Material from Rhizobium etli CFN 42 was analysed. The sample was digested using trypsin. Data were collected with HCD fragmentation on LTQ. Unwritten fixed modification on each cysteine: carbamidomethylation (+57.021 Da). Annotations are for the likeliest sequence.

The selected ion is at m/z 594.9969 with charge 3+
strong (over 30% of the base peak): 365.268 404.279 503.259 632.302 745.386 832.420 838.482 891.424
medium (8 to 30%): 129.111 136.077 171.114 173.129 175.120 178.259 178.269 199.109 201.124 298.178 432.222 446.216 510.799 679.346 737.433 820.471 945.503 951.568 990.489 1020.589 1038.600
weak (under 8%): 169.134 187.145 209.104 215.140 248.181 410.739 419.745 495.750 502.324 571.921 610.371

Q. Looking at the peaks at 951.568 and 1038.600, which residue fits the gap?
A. Spacing 87.032 -> serine (S), residue mass 87.032.

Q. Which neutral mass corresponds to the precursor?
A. 1781.969 Da, where the mass equals 3 times (m/z − 1.00728).

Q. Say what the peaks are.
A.
mz,ion
175.120,y1 +R
432.222,y3 +QE
503.259,y4 +A
632.302,y5 +E
745.386,y6 +I
832.420,y7 +S
945.503,y8 +L
737.433,b7
838.482,b8 +T
419.745,b8++
951.568,b9 +L
1038.600,b10 +S
820.471,b8-H2O
410.739,b8-H2O++
1020.589,b10-H2O
510.799,b10-H2O++
201.124,a2
187.145,int(TL-CO)
215.140,int(TL)

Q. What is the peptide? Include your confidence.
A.
* LDARPIATLSIEAQER, probability 0.99

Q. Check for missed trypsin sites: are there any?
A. The peptide contains none.

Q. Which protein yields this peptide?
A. RNA polymerase-binding transcription factor DksA (dksA, Q2K7S7), residues 120 to 135.

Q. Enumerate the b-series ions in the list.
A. b7, b8, b9 and b10.